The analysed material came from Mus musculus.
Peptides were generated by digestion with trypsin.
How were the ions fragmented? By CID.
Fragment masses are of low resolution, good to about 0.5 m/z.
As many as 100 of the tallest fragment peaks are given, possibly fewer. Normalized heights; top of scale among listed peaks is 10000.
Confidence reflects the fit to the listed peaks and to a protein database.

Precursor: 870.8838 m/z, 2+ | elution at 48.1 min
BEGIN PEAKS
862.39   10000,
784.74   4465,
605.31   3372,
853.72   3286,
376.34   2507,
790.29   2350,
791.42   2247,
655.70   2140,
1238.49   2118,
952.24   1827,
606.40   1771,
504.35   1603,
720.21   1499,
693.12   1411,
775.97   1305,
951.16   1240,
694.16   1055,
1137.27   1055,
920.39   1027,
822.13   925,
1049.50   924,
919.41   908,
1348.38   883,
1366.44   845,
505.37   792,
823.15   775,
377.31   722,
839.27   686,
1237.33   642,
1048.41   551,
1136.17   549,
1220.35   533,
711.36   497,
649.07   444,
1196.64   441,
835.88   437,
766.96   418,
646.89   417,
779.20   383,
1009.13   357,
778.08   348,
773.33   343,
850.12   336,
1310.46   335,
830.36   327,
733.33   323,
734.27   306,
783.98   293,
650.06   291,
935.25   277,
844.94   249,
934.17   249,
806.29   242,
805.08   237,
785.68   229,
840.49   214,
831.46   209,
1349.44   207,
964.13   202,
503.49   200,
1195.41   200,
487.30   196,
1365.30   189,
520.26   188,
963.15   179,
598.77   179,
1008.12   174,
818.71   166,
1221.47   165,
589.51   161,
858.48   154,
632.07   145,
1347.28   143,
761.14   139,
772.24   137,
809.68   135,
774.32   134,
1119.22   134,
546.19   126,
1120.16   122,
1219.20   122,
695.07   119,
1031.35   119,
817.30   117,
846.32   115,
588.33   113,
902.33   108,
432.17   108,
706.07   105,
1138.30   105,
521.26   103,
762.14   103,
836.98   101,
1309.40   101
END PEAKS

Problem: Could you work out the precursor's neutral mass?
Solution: Taking the proton mass 1.00728 off the m/z and then multiplying by 2 gives 1739.753 Da.

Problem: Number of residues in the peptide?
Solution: A total of 12 residues.

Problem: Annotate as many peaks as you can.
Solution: y1+ 376.34 | y2+ 504.35 | y3+ 605.31 | y4+ 733.33 | y5+ 790.29 | y6+ 919.41 | y7+ 1048.41 | y9++ 655.70 | y10++ 720.21 | y11++ 784.74 | b5+ 693.12 | b6+ 822.13 | b7+ 951.16 | b9+ 1136.17 | b10+ 1237.33 | y5-NH3+ 773.33 | b6-NH3+ 805.08 | b7-NH3+ 934.17 | b10-NH3+ 1220.35 | b11-NH3+ 1348.38 | y1+ 13C 377.31 | y3+ 13C 606.40 | y5-NH3+ 13C 774.32 | b10-NH3+ 13C 1221.47 | b11-NH3+ 13C 1349.44

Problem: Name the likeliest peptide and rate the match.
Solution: [Acetyl]-MEENM[Oxidation]EEGQTQK[TMT6plex]
Confidence in the match: 99%

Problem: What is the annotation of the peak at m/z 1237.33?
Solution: m/z 1237.33 corresponds to b10+, i.e. the first 10 residues (MEENMEEGQT), charge 1+.